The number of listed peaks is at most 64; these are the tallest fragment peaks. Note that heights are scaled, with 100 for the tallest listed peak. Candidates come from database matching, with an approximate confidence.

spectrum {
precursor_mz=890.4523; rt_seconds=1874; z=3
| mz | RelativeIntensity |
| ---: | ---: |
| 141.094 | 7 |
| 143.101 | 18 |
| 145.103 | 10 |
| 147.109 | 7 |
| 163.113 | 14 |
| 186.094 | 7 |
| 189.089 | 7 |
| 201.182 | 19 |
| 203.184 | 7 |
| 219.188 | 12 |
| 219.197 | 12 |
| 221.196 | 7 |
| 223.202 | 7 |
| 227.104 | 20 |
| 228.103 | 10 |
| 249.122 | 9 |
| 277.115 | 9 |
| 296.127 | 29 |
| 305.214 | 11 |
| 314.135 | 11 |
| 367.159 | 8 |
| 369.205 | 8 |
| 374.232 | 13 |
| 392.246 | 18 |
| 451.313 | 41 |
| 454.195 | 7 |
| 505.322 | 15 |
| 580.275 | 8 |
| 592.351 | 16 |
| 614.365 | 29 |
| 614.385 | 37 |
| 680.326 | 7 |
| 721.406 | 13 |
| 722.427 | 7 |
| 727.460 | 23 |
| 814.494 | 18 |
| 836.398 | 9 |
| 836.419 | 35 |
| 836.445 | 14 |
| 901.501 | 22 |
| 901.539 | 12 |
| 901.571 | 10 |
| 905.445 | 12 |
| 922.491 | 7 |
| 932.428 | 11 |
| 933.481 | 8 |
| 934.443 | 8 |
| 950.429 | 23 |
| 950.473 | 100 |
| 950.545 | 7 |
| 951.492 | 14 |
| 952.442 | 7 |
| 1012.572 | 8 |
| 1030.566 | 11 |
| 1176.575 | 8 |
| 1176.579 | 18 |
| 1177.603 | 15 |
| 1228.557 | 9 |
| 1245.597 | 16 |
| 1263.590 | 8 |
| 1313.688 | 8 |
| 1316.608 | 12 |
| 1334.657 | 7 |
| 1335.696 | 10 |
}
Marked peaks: PE internal 227.10, FE-CO internal 249.12, FE internal 277.12, PES internal 314.14, b1 392.25, y1 451.31, b2 505.32, b3 592.35, y2 614.39, b4 721.41, y3 727.46, y4 814.49, b5 836.42, y5 901.54, b6 950.47, y6-H2O 1012.57, y6 1030.57, b8 1176.58, b9-H2O 1245.60, b9 1263.59, b10-H2O 1316.61, b10 1334.66, y9 1335.70
Likeliest peptide: [iTRAQ8plex]-SLSEDNPESASAFESSLYK[iTRAQ8plex] - 99%
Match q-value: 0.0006
Protein: GBF-interacting protein 1 N-terminal domain-containing protein (Ahy_B03g061645, A0A444ZRL1)
Residues: 335-353
Organism: Arachis hypogaea
Neutral mass: 2668.335 Da

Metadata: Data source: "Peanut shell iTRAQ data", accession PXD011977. Material from Arachis hypogaea was analysed. Conditions of this sample: run type: fraction series; material: shell; extract: high-pH reversed-phase peptide fraction; itraq channels: mixed treatment conditions. The peptides result from digestion with trypsin. Analysis was carried out on TripleTOF 5600.